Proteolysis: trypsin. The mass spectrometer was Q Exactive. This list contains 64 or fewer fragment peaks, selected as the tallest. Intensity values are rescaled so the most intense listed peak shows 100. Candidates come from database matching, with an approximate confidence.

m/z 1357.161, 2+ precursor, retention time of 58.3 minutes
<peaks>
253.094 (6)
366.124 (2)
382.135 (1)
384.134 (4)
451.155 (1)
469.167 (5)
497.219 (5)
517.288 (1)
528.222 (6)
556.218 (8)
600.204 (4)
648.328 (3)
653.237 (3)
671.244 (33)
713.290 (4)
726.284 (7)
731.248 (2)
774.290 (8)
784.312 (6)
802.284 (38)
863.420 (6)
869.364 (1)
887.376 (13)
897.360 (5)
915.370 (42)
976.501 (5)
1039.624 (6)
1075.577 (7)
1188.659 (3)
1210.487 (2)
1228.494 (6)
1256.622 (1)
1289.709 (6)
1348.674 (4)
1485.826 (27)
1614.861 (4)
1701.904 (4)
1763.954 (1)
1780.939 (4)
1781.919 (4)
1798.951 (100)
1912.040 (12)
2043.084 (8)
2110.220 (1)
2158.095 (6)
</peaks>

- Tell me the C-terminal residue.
  The residue is arginine (R).

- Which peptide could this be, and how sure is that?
  AMSEHDMLPSEPVTIVLSQMGWVR [99%]

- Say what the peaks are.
  internal-HD	253.094
internal-EHD	382.135
internal-HDM	384.134
internal-SEHD	469.167
internal-HDML	497.219
y4	517.288
a5	528.222
b5	556.218
y5	648.328
b6-H2O	653.237
b6	671.244
a7	774.290
b7	802.284
y7	863.420
a8	887.376
b8-H2O	897.360
b8	915.370
y8	976.501
y9	1075.577
y10	1188.659
b11-H2O	1210.487
b11	1228.494
y11	1289.709
y13	1485.826
y14	1614.861
y15	1701.904
y16-H2O	1780.939
y16-NH3	1781.919
y16	1798.951
y17	1912.040
y18	2043.084
y19	2158.095

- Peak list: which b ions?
  b5, b6, b7, b8 and b11.